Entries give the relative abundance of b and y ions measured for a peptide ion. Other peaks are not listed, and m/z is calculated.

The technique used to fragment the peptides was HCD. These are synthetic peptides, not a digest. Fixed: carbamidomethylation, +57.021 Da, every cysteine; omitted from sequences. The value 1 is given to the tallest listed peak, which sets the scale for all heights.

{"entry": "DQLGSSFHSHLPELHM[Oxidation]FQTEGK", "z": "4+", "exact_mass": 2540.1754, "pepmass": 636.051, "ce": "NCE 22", "peakList": [[766.704, 1.00, "y20+++"], [729.009, 0.84, "y19+++"], [244.093, 0.44, "b2"], [357.177, 0.09, "b3"], [710.002, 0.06, "y18+++"], [666.816, 0.04, "y11++"], [723.358, 0.04, "y12++"], [553.769, 0.03, "y9++"], [680.991, 0.03, "y17+++"], [718.334, 0.03, "b13++"]]}

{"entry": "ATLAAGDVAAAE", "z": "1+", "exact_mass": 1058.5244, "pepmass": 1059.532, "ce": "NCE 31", "peakList": [[357.213, 1.00, "b4"], [600.299, 0.90, "b7"], [699.367, 0.63, "b8"], [770.404, 0.43, "b9"], [286.176, 0.39, "b3"], [841.441, 0.22, "b10"], [290.135, 0.13, "y3"], [173.092, 0.10, "b2"]]}

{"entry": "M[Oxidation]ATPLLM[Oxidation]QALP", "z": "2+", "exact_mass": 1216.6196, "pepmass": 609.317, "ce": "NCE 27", "peakList": [[116.071, 1.00, "y1"], [989.479, 0.51, "b9"], [643.348, 0.30, "b6"], [219.080, 0.27, "b2"], [1102.563, 0.22, "b10"], [320.127, 0.20, "b3"], [229.155, 0.18, "y2"], [790.384, 0.13, "b7"], [918.442, 0.10, "b8"], [530.264, 0.07, "b5"]]}

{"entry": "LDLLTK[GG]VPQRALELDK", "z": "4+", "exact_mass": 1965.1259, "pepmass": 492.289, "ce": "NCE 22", "peakList": [[535.304, 1.00, "y9++"], [580.012, 0.11, "y14+++"], [584.838, 0.11, "y10++"], [542.318, 0.09, "y13+++"], [618.355, 0.09, "y15+++"], [229.118, 0.08, "b2"], [342.202, 0.08, "b3"], [357.205, 0.08, "y9+++"], [504.623, 0.08, "y12+++"], [756.431, 0.08, "y12++"], [798.472, 0.05, "b6"], [556.334, 0.04, "b5"], [399.740, 0.03, "b6++"], [449.274, 0.03, "b7++"], [455.286, 0.03, "b4"], [470.940, 0.03, "y11+++"], [812.973, 0.03, "y13++"], [488.296, 0.02, "b12+++"], [705.907, 0.02, "y11++"], [897.540, 0.01, "b7"]]}

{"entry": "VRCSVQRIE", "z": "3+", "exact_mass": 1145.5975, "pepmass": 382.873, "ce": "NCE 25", "peakList": [[545.304, 1.00, "y4"], [503.239, 0.49, "b4"], [443.737, 0.14, "b7++"], [417.246, 0.12, "y3"], [524.272, 0.10, "y8++"], [602.308, 0.07, "b5"], [252.123, 0.06, "b4++"], [416.207, 0.05, "b3"], [644.373, 0.05, "y5"], [148.060, 0.04, "y1"], [500.279, 0.04, "b8++"], [256.177, 0.03, "b2"], [261.145, 0.02, "y2"], [273.156, 0.02, "y4++"], [301.658, 0.02, "b5++"]]}

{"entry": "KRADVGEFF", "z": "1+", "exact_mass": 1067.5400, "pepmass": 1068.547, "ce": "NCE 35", "peakList": [[471.267, 1.00, "b4"], [756.400, 0.35, "b7"], [285.203, 0.19, "b2"], [903.468, 0.13, "b8"], [570.336, 0.12, "b5"], [356.240, 0.07, "b3"], [627.357, 0.06, "b6"], [940.452, 0.06, "y8"], [313.155, 0.05, "y2"], [166.086, 0.01, "y1"], [598.287, 0.01, "y5"]]}

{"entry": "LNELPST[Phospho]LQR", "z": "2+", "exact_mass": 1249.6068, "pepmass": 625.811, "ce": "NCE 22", "peakList": [[781.360, 1.00, "y6"], [357.177, 0.47, "b3"], [470.261, 0.34, "b4"], [228.134, 0.18, "b2"], [894.444, 0.16, "y7"], [1023.487, 0.08, "y8"], [569.269, 0.05, "y9++"], [175.119, 0.04, "y1"], [303.178, 0.03, "y2"], [391.184, 0.03, "y6++"], [512.247, 0.03, "y8++"], [597.276, 0.03, "y4"], [416.262, 0.02, "y3"]]}

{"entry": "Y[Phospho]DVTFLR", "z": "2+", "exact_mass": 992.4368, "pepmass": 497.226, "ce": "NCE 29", "peakList": [[536.319, 1.00, "y4"], [635.388, 0.53, "y5"], [435.271, 0.48, "y3"], [359.064, 0.25, "b2"], [288.203, 0.22, "y2"], [175.119, 0.21, "y1"], [750.414, 0.20, "y6"], [559.180, 0.06, "b4"], [458.132, 0.04, "b3"]]}

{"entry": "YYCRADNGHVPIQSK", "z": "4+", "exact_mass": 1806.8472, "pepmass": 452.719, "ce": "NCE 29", "peakList": [[572.340, 1.00, "y5"], [286.674, 0.22, "y5++"], [548.935, 0.22, "y14+++"], [1000.394, 0.18, "b8"], [362.203, 0.15, "y3"], [671.409, 0.15, "y6"], [494.581, 0.14, "y13+++"], [234.145, 0.11, "y2"], [569.230, 0.11, "b9++"], [147.113, 0.10, "y1"], [475.287, 0.10, "y4"], [379.823, 0.03, "b9+++"], [829.330, 0.03, "b6"], [327.134, 0.01, "b2"], [404.737, 0.01, "y7++"], [490.270, 0.01, "y9++"]]}

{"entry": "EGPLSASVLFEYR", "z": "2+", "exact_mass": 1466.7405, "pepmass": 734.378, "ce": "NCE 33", "peakList": [[1071.547, 1.00, "y9"], [984.515, 0.74, "y8"], [913.478, 0.72, "y7"], [727.377, 0.55, "y5"], [338.182, 0.40, "y2"], [826.446, 0.33, "y6"], [614.293, 0.24, "y4"], [175.119, 0.20, "y1"], [284.124, 0.14, "b3"], [1184.631, 0.14, "y10"], [467.225, 0.13, "y3"], [187.071, 0.08, "b2"], [641.346, 0.03, "y11++"], [1281.684, 0.03, "y11"], [397.208, 0.02, "b4"], [484.240, 0.02, "b5"], [555.277, 0.02, "b6"]]}

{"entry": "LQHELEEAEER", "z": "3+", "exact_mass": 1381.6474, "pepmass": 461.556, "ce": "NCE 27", "peakList": [[504.241, 1.00, "y4"], [633.284, 0.77, "y5"], [433.204, 0.64, "y3"], [304.162, 0.45, "y2"], [508.251, 0.31, "b4"], [621.336, 0.31, "b5"], [375.693, 0.27, "b6++"], [750.378, 0.27, "b6"], [440.214, 0.19, "b7++"], [762.326, 0.18, "y6"], [175.119, 0.15, "y1"], [252.624, 0.13, "y4++"], [879.421, 0.11, "b7"], [379.209, 0.10, "b3"], [571.260, 0.10, "y9++"], [311.171, 0.09, "b5++"], [635.289, 0.07, "y10++"], [254.629, 0.05, "b4++"], [475.733, 0.04, "b8++"], [242.150, 0.03, "b2"], [217.106, 0.02, "y3++"], [875.411, 0.02, "y7"], [950.458, 0.02, "b8"], [1004.453, 0.02, "y8"], [317.146, 0.01, "y5++"], [381.667, 0.01, "y6++"], [438.209, 0.01, "y7++"]]}

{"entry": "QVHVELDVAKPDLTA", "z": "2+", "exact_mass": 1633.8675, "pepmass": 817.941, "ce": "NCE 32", "peakList": [[365.193, 1.00, "b3"], [516.266, 0.88, "y5"], [704.378, 0.45, "y13++"], [644.361, 0.35, "y6"], [991.521, 0.33, "b9"], [1171.620, 0.28, "y11"], [593.304, 0.27, "b5"], [920.484, 0.25, "b8"], [1270.689, 0.24, "y12"], [464.262, 0.23, "b4"], [821.415, 0.23, "b7"], [715.398, 0.21, "y7"], [706.388, 0.17, "b6"], [1042.578, 0.17, "y10"], [929.494, 0.14, "y9"], [191.103, 0.13, "y2"], [1407.748, 0.11, "y13"], [814.467, 0.10, "y8"], [304.187, 0.08, "y3"]]}

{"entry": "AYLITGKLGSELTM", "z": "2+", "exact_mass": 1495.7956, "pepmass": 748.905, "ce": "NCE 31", "peakList": [[235.108, 1.00, "b2"], [348.192, 0.90, "b3"], [1036.534, 0.55, "y10"], [251.106, 0.51, "y2"], [935.487, 0.28, "y9"], [1149.618, 0.26, "y11"], [150.058, 0.18, "y1"], [1133.620, 0.14, "b11"], [461.276, 0.11, "b4"], [1262.702, 0.09, "y12"], [562.324, 0.08, "b5"], [1246.704, 0.08, "b12"], [860.524, 0.07, "b8"], [674.380, 0.05, "b13++"], [750.370, 0.05, "y7"], [878.465, 0.05, "y8"], [567.314, 0.03, "b11++"], [364.190, 0.02, "y3"], [747.440, 0.02, "b7"], [1004.578, 0.02, "b10"], [619.345, 0.01, "b6"]]}

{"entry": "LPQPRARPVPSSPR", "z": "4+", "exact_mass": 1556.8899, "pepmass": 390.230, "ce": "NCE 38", "peakList": [[482.276, 1.00, "y13+++"], [543.289, 0.48, "y5"], [739.410, 0.24, "y7"], [407.239, 0.19, "y11+++"], [175.119, 0.17, "y1"], [610.355, 0.12, "y11++"], [446.236, 0.11, "y4"], [449.925, 0.09, "y12+++"], [272.172, 0.06, "y2"], [483.778, 0.06, "y9++"], [272.148, 0.04, "y5++"], [359.204, 0.04, "y3"], [448.259, 0.03, "y8++"], [642.357, 0.03, "y6"], [674.384, 0.02, "y12++"]]}